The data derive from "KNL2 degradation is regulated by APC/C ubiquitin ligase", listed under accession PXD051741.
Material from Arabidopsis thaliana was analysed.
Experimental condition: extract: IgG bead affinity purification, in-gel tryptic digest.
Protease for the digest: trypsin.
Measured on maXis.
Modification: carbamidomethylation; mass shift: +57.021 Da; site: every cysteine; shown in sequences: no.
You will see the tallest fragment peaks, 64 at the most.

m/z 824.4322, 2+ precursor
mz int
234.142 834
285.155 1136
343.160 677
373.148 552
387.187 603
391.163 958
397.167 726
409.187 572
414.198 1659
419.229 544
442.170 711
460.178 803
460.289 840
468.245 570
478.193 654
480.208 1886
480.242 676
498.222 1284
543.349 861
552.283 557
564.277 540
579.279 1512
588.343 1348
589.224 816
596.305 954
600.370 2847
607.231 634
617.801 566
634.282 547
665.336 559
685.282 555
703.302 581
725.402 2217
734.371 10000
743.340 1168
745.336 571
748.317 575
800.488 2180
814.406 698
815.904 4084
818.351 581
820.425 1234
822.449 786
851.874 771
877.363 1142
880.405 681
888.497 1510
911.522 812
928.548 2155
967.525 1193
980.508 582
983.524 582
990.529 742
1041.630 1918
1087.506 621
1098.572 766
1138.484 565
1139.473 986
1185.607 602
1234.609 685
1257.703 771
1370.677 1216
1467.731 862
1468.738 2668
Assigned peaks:
234.14 y2 +SK
543.35 y5 +PVL
600.37 y6 +G
800.49 y8 +SL
928.55 y9 +Q
1041.63 y10 +L
1257.70 y12 +SE
391.16 b3 +EFN
478.19 b4 +S
607.23 b5 +E
911.52 y9-NH3
373.15 b3-H2O
460.18 b4-H2O
589.22 b5-H2O
1087.51 b10-H2O
Best hit: EFNSELQSLGPVLSK 0.99
Modifications: none
Molecular formula: C73H118N18O25
Share of listed intensity explained: 23%
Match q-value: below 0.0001